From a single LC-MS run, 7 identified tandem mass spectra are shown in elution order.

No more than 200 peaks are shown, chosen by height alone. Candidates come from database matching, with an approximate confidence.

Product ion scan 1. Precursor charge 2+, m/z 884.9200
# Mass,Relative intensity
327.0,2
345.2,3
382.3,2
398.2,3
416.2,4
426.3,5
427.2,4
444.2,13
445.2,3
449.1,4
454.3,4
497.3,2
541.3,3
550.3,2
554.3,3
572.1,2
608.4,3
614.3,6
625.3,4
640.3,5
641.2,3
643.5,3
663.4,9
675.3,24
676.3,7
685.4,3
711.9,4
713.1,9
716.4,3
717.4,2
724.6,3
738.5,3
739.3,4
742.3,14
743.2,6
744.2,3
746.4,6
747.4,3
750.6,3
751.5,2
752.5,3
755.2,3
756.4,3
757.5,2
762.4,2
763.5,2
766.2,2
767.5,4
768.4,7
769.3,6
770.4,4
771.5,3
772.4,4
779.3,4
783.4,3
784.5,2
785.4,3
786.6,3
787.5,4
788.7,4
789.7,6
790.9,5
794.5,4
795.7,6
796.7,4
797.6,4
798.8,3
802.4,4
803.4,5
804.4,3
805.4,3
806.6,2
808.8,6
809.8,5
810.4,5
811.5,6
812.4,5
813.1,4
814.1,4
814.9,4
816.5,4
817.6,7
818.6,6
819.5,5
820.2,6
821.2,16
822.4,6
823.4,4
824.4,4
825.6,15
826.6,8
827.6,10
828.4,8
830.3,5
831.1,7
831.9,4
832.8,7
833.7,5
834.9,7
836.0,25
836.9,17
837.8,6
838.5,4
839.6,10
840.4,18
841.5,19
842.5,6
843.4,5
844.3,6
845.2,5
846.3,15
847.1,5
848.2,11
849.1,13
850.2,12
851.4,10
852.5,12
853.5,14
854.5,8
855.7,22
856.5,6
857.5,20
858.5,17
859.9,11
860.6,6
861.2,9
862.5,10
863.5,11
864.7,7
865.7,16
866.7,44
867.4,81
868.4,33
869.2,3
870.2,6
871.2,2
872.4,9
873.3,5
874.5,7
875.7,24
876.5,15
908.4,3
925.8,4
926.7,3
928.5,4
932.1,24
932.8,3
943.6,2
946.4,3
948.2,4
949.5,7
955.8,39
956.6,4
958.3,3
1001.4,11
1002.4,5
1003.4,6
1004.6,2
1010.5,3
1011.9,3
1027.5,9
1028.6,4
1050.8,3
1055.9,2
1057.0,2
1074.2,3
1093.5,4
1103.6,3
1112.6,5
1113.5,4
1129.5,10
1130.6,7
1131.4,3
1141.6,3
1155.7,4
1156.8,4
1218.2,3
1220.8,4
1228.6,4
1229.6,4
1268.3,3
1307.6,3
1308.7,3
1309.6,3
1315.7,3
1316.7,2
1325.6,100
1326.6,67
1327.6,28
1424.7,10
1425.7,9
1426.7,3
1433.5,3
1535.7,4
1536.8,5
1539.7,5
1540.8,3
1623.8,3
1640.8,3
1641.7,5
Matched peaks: b3 = 345.2; a4 = 416.2; b4-H2O = 426.3; b4 = 444.2; b4 isotope = 445.2; y4 = 454.3; b5 = 541.3; y5 = 614.3; b6 = 640.3; b6 isotope = 641.2; y12^2 = 663.4; y6 = 685.4; y13^2 = 713.1; y7 = 742.3; y7 isotope = 743.2; y15^2 = 821.2; y8 = 841.5; y8 isotope = 842.5; b8 = 928.5; y9 = 1001.4; y9 isotope = 1002.4; b9 = 1027.5; b9 isotope = 1028.6; y10 = 1129.5; y10 isotope = 1130.6; b11 = 1155.7; y11 = 1228.6; y11 isotope = 1229.6; y12-H2O = 1307.6; b12 = 1315.7; b12 isotope = 1316.7; y12 = 1325.6; y12 isotope = 1326.6; y13 = 1424.7; y13 isotope = 1425.7; b14 = 1535.7; b14 isotope = 1536.8; y14 = 1539.7; y14 isotope = 1540.8; y15 = 1640.8
Leading candidate: KTDVPVQC(+57.02)VGAC(+57.02)GYSK, 99%
Elemental formula: C74H121N21O25S2 | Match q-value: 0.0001 | Order not shown by the fragments: G13-Y14, S15-K16

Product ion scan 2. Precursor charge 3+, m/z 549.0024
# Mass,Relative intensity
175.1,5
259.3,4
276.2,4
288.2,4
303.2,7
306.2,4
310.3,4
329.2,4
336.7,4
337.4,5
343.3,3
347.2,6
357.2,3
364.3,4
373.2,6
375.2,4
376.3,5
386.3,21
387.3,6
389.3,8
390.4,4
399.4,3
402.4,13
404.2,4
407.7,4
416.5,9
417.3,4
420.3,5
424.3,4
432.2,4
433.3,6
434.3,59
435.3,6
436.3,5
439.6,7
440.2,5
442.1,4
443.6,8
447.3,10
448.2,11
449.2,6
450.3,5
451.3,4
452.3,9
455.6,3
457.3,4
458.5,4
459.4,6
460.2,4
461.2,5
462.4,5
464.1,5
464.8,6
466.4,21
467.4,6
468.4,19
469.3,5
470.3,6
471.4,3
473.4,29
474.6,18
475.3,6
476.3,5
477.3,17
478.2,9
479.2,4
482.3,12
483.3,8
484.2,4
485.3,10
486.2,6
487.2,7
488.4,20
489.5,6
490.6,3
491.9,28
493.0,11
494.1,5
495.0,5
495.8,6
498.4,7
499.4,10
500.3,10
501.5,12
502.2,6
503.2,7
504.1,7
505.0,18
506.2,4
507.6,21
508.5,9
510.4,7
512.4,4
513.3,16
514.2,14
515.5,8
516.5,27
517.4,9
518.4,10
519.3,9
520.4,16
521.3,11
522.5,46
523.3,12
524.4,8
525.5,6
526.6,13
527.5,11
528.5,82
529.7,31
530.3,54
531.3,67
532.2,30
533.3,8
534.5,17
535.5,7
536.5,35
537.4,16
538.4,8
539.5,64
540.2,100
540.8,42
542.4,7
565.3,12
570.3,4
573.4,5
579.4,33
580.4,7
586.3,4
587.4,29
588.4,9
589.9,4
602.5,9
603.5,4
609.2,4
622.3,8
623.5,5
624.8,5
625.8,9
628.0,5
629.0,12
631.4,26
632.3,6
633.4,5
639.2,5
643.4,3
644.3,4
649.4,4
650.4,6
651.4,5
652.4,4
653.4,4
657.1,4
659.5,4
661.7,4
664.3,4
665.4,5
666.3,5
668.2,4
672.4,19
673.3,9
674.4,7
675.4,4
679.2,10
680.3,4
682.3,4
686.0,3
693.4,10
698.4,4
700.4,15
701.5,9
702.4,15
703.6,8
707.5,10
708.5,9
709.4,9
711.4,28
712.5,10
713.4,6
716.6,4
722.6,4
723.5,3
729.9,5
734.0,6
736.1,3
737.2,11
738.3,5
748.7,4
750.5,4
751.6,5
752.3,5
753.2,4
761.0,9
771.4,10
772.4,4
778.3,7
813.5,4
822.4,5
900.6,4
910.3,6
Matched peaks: y1 = 175.1; y3 = 389.3; b9^2 = 473.4; y4 = 488.4; y4 isotope = 489.5; b11^2 = 579.4; y5 = 587.4; y5 isotope = 588.4; b12^2 = 629.0; y6 = 700.4; y6 isotope = 701.5; y13^2 = 737.2; y8 = 900.6
Leading candidate: TAHKVHASLIVVLTR, 90%
Elemental formula: C74H129N23O19 | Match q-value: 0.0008 | Order not shown by the fragments: T1-A2, H3-A7, S8-L9, L13-T14

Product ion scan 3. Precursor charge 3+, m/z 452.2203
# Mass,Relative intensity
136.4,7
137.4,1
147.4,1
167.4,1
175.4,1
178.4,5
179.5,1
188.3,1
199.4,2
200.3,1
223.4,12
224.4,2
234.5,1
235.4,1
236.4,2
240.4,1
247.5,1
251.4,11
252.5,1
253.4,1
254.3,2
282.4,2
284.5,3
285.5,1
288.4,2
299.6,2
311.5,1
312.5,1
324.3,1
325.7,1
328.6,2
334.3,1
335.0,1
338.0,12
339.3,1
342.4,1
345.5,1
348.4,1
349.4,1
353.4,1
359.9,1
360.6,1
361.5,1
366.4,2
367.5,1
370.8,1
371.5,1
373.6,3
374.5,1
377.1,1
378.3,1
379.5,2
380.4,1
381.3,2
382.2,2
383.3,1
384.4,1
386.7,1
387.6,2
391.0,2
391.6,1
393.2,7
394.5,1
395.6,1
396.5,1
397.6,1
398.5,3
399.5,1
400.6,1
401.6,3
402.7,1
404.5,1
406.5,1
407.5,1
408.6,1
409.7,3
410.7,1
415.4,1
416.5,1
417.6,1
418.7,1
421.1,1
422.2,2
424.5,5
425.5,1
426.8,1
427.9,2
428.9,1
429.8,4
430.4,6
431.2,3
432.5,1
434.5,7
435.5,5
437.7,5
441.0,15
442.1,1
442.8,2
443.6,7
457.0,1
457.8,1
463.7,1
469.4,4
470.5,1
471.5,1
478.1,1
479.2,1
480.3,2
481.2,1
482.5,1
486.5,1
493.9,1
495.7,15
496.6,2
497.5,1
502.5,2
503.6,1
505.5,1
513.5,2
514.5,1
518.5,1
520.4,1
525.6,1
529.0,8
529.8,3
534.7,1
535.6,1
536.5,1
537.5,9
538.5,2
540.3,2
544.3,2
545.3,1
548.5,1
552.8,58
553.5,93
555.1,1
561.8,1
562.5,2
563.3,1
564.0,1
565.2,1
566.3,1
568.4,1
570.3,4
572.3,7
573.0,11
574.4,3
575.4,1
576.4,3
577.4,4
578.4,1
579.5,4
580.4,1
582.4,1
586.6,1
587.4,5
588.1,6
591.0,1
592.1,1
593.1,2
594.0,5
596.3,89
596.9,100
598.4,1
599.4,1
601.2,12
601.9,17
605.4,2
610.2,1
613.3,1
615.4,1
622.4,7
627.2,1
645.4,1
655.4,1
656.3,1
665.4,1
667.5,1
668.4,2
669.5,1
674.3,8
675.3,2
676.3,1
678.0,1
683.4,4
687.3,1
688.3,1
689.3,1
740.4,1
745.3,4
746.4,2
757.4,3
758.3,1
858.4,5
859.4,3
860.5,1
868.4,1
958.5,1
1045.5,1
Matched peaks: a2 = 223.4; b2 = 251.4; y5^2 = 338.0; b3 = 366.4; b3 isotope = 367.5; y6^2 = 373.6; y8^2 = 495.7; y4 = 537.5; y4 isotope = 538.5; y9^2 = 552.8; y10^2 = 596.3; y5 = 674.3; y5 isotope = 675.3
Leading candidate: YSDMLAHYNLK, 99%
Elemental formula: C61H91N15O18S | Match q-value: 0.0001 | Order not shown by the fragments: M4-L5, Y8-K11

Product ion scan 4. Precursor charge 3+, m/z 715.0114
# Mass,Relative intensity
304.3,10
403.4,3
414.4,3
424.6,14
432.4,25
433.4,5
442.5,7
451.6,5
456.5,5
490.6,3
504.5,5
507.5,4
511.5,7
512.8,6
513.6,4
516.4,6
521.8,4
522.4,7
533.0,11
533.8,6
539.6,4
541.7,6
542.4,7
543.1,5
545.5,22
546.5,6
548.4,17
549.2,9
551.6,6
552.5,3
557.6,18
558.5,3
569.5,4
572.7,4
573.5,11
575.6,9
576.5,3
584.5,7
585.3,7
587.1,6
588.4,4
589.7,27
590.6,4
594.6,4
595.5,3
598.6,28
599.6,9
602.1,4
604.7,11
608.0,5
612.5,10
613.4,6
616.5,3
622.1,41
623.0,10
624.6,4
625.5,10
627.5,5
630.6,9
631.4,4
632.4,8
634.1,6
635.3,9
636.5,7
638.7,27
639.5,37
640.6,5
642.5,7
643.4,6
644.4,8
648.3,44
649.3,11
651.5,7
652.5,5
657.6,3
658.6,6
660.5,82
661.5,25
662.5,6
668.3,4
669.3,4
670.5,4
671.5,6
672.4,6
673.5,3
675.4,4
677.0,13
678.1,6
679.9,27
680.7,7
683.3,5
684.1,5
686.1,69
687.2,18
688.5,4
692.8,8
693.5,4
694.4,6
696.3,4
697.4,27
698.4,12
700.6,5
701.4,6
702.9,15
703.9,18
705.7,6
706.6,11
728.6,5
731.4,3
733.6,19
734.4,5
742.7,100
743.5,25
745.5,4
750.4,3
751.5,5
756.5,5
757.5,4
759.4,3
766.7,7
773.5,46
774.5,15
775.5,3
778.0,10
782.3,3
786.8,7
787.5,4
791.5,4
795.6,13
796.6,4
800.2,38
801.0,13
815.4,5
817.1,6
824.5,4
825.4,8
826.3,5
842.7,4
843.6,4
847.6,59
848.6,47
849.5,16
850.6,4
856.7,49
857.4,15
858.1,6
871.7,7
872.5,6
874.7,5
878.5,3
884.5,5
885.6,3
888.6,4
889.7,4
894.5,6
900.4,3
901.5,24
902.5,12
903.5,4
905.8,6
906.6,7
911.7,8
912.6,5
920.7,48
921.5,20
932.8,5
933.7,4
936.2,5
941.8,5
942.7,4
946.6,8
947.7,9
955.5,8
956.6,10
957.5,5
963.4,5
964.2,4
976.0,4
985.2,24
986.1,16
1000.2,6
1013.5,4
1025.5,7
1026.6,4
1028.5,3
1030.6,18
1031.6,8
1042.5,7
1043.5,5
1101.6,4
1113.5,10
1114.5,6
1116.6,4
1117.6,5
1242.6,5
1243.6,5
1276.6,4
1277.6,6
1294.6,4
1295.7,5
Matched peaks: y2 = 304.3; y3 = 432.4; y3 isotope = 433.4; b4 = 511.5; y4 = 545.5; y4 isotope = 546.5; b10-H2O^2 = 548.4; b10^2 = 557.6; b5 = 612.5; b11^2 = 622.1; y5 = 660.5; y5 isotope = 661.5; b12-H2O^2 = 677.0; b12^2 = 686.1; b13-H2O^2 = 733.6; b13^2 = 742.7; y6 = 773.5; y6 isotope = 774.5; b14^2 = 800.2; b7 = 824.5; b15-H2O^2 = 847.6; b15^2 = 856.7; y7 = 901.5; y7 isotope = 902.5; b16-H2O^2 = 911.7; b16^2 = 920.7; b8 = 955.5; b17^2 or y17-H2O^2 = 985.2; y8 = 1030.6; y8 isotope = 1031.6
Leading candidate: RPAWTPDMSAEQLDLQER, 99%
Elemental formula: C91H143N27O31S | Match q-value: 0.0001 | Order not shown by the fragments: R1-W4, P6-D7, S9-A10, E17-R18

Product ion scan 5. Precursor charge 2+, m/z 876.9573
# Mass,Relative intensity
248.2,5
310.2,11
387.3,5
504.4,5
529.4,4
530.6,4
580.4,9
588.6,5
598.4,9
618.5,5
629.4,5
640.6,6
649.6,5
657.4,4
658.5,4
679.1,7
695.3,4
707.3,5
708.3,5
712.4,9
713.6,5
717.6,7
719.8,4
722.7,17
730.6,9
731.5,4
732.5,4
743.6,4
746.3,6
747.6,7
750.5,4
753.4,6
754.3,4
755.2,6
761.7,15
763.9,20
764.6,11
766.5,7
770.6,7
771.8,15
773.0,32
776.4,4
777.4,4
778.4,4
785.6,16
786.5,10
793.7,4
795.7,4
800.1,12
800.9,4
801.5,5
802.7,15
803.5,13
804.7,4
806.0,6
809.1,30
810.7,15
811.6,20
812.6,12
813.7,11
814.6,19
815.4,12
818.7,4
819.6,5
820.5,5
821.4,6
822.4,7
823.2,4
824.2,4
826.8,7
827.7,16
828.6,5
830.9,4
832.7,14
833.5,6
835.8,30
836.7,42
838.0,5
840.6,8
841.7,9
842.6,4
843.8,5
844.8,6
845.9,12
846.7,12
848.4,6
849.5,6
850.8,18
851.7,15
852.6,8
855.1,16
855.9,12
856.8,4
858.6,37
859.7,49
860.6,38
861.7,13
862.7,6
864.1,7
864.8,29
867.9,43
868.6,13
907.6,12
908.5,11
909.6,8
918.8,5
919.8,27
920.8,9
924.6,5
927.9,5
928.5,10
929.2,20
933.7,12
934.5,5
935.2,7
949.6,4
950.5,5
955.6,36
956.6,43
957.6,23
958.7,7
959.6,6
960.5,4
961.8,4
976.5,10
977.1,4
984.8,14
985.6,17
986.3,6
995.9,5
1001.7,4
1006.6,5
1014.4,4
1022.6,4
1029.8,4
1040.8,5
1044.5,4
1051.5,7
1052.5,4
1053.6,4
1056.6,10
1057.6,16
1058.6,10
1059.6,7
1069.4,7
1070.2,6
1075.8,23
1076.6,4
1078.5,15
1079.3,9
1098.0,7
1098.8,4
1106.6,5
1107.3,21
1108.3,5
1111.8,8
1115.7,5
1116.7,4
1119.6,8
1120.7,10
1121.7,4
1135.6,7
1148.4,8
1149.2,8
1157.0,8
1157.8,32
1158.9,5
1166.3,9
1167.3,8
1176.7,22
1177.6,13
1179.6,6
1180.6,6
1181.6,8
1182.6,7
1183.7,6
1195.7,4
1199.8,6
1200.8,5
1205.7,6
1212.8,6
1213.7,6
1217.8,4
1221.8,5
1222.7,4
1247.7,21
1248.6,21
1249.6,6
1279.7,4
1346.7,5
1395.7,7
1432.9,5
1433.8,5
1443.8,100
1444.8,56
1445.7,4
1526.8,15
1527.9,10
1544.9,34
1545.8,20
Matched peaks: b3 = 310.2; y14^2 = 722.7; y15^2 = 773.0; b8-H2O = 776.4; precursor-H2O^2 = 867.9; b10 = 1006.6; y10 = 1119.6; b11 = 1135.6; y11 = 1176.7; y11 isotope = 1177.6; y12 = 1247.7; y13 = 1346.7; b13 = 1395.7; y14 = 1443.8; y14 isotope = 1444.8; y15 = 1544.9; y15 isotope = 1545.8
Leading candidate: HATPVAGC(+57.02)VIEFLGGPK, 99%
Elemental formula: C79H125N21O22S | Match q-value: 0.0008 | Order not shown by the fragments: H1-A2, C8-I10, F12-L13, G14-K17

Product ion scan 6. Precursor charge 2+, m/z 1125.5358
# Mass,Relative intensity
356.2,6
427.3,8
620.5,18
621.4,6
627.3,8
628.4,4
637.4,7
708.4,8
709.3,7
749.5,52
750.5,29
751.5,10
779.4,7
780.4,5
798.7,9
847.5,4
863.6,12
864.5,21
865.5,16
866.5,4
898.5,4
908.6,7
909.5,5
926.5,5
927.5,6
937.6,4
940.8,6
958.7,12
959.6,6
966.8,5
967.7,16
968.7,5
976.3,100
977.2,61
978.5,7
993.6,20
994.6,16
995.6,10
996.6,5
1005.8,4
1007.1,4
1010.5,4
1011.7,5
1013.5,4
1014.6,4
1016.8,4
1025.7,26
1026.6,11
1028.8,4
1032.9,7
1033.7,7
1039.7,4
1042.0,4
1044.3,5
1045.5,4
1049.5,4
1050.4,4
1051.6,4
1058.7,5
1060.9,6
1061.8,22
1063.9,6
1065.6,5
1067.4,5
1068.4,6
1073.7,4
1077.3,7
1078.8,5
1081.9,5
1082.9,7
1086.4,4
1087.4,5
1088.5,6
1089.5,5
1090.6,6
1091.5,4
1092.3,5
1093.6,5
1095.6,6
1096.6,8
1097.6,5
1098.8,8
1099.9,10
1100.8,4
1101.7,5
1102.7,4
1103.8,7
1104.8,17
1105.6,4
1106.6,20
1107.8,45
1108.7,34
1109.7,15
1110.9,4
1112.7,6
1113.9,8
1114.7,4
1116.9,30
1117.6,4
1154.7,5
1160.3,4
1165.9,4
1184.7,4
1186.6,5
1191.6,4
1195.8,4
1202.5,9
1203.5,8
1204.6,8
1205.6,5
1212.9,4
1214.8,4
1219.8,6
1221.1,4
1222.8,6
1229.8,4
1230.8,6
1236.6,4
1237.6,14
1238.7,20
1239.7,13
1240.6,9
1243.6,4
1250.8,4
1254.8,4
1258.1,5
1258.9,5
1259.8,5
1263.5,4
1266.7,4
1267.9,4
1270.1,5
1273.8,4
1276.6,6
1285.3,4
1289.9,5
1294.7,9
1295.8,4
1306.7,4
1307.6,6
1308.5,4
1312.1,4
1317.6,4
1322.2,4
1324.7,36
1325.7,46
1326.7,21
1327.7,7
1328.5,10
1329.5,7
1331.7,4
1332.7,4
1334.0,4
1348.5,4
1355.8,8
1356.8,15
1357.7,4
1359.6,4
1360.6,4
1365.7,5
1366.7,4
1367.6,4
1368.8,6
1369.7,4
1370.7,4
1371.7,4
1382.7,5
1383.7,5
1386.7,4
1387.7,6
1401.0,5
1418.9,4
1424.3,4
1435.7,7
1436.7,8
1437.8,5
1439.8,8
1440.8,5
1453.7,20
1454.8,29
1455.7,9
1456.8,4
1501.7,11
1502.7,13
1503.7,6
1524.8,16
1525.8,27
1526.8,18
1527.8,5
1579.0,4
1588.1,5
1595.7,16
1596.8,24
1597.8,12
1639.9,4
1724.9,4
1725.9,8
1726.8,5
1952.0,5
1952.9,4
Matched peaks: y5 = 620.5; y5 isotope = 621.4; a6 = 627.3; b6-H2O = 637.4; b7-H2O = 708.4; y6 = 749.5; y6 isotope = 750.5; b8-H2O = 779.4; y14^2 = 798.7; y7-NH3 = 847.5; y7 = 864.5; b9 = 926.5; y17^2 = 976.3; y8 = 993.6; y8 isotope = 994.6; b10 = 1013.5; y9 = 1106.6; precursor-H2O^2 = 1116.9; y10 = 1237.6; y11-H2O = 1306.7; y11-NH3 = 1307.6; y11-NH3 isotope = 1308.5; y11 = 1324.7; y12-H2O = 1435.7; y12-NH3 = 1436.7; y12-NH3 isotope = 1437.8; y12 = 1453.7; b14 = 1501.7; y13 = 1524.8; y14 = 1595.7; y15 = 1724.9
Leading candidate: EGLPEEAAESMLEDEGFLKR, 99%
Elemental formula: C96H152N24O36S | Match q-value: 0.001 | Order not shown by the fragments: E1-L3, P4-E5, G16-R20

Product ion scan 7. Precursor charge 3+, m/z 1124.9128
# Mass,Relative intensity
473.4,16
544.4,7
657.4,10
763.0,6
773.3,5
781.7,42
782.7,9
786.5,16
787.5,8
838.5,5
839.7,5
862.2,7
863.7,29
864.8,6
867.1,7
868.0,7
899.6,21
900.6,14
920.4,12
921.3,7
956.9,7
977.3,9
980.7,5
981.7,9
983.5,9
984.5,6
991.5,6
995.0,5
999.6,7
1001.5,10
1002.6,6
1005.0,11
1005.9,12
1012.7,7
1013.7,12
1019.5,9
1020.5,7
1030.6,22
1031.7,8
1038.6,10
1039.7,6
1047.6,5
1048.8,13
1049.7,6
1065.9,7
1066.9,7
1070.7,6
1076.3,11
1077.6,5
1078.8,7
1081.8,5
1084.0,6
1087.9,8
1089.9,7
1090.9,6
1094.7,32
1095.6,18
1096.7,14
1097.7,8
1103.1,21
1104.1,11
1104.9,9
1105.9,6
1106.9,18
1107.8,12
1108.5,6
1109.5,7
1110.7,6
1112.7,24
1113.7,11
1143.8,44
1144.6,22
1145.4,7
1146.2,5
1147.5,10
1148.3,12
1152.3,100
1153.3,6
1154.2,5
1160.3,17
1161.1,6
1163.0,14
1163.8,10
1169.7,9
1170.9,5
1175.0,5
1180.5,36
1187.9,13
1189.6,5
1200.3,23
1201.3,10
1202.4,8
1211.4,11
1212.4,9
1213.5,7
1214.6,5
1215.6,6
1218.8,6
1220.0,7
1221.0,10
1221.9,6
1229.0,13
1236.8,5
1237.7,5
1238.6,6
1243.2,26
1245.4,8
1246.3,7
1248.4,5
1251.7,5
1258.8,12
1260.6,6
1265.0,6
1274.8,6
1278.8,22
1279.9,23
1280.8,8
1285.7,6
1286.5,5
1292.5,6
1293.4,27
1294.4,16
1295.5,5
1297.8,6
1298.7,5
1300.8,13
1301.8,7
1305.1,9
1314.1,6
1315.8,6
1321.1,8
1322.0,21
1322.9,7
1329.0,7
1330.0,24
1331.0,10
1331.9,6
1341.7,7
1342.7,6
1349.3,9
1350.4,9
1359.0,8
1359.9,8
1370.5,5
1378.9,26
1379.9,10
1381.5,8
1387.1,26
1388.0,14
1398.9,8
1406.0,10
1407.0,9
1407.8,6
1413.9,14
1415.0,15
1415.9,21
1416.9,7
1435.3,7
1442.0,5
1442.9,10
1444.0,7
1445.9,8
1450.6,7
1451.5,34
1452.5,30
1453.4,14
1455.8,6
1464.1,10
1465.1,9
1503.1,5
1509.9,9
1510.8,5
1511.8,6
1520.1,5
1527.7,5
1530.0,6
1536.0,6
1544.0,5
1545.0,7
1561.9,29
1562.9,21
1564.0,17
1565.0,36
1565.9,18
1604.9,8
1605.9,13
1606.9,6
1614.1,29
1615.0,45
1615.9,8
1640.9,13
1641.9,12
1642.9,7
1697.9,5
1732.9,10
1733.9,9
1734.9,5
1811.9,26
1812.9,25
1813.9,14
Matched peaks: y4 = 473.4; y5 = 544.4; y6 = 657.4; b8 = 773.3; y14^2 = 781.7; y7 = 786.5; y7 isotope = 787.5; y8 = 899.6; y8 isotope = 900.6; b20^2 = 983.5; b10 = 999.6; y9 = 1030.6; y9 isotope = 1031.7; b11-H2O = 1094.7; b11-H2O isotope = 1095.6; b11 or b22-H2O^2 = 1112.7; b12 = 1169.7; y22^2 = 1187.9; y11 = 1278.8; y24^2 = 1300.8; y26^2 = 1387.1; b14 = 1413.9; b15 = 1527.7; y14 = 1561.9; y14 isotope = 1562.9; b31^2 = 1614.1; b16 = 1640.9; b16 isotope = 1641.9; b17 = 1697.9; y16 = 1732.9; y16 isotope = 1733.9; b18 = 1811.9; b18 isotope = 1812.9
Leading candidate: GLVTVMDGPEIGPFNIGNPGEFTMLELANLVK, 99%
Elemental formula: C152H242N36O46S2 | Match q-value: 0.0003 | Order not shown by the fragments: G1-M6, D7-G8, P9-E10, I11-G12, P13-F14, P19-G20, F22-T23, N29-V31

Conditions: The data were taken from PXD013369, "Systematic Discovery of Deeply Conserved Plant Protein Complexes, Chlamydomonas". The sample was sourced from Chlamydomonas reinhardtii. The sample: run type: fraction series; material: whole cells; fraction: 50. Protease for the digest: trypsin. Precursors were fragmented using CID. Fragment tolerance: 0.5 m/z.